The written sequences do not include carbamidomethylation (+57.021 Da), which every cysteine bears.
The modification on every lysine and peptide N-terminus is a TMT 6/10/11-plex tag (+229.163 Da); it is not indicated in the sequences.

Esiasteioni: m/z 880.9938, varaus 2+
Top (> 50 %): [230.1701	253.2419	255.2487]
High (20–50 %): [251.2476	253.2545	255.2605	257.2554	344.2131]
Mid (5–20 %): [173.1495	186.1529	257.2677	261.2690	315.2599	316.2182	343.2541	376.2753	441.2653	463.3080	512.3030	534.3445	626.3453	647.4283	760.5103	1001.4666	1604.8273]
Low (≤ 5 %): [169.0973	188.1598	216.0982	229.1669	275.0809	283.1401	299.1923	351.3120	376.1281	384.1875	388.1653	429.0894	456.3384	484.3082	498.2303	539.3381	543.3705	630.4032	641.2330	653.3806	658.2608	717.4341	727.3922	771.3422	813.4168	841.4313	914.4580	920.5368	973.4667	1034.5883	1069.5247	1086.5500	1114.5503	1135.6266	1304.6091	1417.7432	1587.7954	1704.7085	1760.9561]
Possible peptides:
1. NPANTNCLIASK | 99%
Mods: only the fixed ones
Calculated monoisotopic mass: 1759.9656 Da
Precursor mass error: +4.2 ppm
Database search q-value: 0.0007
Cleavage: one end was not made by the enzyme
Order taken from the database: none
Fragment annotation: 230.1701 (whole tag), 283.1401 (internal PAN), 316.2182 (a1), 344.2131 (b1), 376.1281 (internal TNC), 376.2753 (y1), 384.1875 (internal PANT), 388.1653 (internal NCL), 441.2653 (b2), 463.3080 (y2), 484.3082 (a3), 498.2303 (internal PANTN), 512.3030 (b3), 534.3445 (y3), 626.3453 (b4), 630.4032 (y4-NH3), 647.4283 (y4), 658.2608 (internal PANTNC), 727.3922 (b5), 760.5103 (y5), 841.4313 (b6), 920.5368 (y6), 973.4667 (a7), 1001.4666 (b7), 1034.5883 (y7), 1086.5500 (a8), 1114.5503 (b8), 1135.6266 (y8)

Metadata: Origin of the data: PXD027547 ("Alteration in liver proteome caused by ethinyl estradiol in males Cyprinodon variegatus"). Sample organism: Cyprinodon variegatus. Sample details: run type: fraction series; material: liver; sex: male; TMT mix: 5 ethinyl estradiol 100 ng/L pools and 5 solvent control (DMSO) pools; time: 7 days exposure. For digestion, trypsin was used. MS instrument: LTQ Orbitrap Elite.